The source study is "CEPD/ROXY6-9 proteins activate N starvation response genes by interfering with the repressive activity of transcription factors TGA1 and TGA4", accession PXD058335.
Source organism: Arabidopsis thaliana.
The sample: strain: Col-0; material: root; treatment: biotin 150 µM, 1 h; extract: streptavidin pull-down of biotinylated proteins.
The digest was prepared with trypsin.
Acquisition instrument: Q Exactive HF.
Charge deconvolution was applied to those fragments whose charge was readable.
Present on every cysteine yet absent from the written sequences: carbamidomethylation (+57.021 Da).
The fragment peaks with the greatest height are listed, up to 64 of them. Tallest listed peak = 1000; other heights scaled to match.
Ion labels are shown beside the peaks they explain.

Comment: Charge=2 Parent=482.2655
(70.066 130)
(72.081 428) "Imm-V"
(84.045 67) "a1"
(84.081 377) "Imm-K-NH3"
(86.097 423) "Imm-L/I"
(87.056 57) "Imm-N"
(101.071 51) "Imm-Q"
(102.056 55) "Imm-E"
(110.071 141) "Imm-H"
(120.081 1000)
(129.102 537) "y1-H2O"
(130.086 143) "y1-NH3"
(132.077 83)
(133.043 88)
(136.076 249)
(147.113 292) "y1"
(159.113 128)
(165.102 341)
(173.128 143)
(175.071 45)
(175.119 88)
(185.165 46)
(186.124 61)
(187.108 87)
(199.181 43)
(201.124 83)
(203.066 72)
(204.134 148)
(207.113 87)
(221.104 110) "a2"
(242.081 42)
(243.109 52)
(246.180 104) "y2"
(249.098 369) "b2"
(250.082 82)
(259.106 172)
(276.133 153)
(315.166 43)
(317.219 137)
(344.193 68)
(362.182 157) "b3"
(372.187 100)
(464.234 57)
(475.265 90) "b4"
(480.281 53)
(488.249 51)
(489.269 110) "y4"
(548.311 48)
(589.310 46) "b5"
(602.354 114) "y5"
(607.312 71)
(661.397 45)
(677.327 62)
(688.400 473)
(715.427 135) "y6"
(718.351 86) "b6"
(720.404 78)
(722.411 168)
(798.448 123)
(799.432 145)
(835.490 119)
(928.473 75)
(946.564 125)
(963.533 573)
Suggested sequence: [Gln->pyro-Glu]-QHLINEVK 50%; alternatively [Gln->pyro-Glu]-QHLLNEVK 50%